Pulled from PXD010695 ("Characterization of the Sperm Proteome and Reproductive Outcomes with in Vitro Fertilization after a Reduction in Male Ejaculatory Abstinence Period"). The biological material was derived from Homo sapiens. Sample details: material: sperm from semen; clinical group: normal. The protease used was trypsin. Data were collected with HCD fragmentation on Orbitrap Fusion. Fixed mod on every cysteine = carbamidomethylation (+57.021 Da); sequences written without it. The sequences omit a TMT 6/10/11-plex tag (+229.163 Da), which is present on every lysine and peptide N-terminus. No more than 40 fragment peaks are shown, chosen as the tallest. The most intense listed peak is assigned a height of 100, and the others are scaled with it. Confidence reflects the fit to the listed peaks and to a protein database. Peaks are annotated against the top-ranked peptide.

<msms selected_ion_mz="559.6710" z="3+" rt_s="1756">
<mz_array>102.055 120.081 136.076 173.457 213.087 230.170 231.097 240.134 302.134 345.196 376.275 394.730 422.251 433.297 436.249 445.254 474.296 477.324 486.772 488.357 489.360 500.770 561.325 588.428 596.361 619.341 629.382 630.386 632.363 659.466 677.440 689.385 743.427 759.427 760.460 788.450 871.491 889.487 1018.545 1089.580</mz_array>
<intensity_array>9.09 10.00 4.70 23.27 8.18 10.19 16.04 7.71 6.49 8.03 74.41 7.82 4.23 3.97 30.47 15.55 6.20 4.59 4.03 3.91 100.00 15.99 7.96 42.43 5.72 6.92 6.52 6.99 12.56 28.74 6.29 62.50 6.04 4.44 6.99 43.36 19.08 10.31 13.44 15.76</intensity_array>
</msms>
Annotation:
imm. E 102.055
int. TE-H2O 213.087
tag ion 230.170
int. TE 231.097
int. TEA 302.134
y1 376.275
b2 474.296
y2 489.360
b3 561.325
y3 588.428
b4 632.363
y4 659.466
b5 689.385
a6 760.460
b6 788.450
b7-H2O 871.491
b8 1018.545
b9 1089.580
Suggested sequence: MLSAGVTEAVLK
Conf.: 99%
Formula: C69[13C]8H135N15[15N]2O21S; Backbone bonds with an ion: 9 of 11; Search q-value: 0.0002; From protein: Rap1 GTPase-GDP dissociation stimulator 1 (RAP1GDS1, P52306)